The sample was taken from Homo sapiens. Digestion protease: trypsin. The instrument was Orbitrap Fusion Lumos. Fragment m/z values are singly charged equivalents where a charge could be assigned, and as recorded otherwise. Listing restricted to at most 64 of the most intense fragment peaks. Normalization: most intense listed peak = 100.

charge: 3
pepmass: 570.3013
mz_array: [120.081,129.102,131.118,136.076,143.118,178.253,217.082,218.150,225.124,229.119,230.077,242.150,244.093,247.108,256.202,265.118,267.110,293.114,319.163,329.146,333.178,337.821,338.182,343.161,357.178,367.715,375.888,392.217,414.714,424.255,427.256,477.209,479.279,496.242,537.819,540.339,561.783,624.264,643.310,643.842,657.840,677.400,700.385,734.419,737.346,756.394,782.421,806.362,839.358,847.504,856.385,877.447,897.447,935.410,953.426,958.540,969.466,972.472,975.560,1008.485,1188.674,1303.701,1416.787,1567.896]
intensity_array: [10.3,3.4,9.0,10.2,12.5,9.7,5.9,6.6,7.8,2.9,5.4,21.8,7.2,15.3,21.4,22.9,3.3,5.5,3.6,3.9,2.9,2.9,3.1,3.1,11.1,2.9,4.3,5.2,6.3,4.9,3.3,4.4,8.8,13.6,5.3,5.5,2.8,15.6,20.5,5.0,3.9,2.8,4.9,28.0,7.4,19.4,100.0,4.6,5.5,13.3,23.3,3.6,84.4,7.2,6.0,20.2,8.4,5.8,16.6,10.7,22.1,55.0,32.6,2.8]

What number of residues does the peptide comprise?
Peptide length = 14 residues.

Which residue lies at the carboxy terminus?
That is arginine (R).

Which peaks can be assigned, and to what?
427.26 (y3); 540.34 (y4); 677.40 (y5); 734.42 (y6); 367.72 (y6^2+); 847.50 (y7); 424.26 (y7^2+); 975.56 (y8); 537.82 (y9^2+); 1188.67 (y10); 1303.70 (y11); 1416.79 (y12); 293.11 (b2); 958.54 (y8-NH3); 479.28 (y8-H2O^2+); 643.84 (y11-NH3^2+); 700.39 (y12-NH3^2+); 265.12 (a2); 329.15 (internal DNV); 343.16 (internal LDN); 136.08 (imm. Y)

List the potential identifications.
EYLDNVQLGHILER[+10.0083] [99%]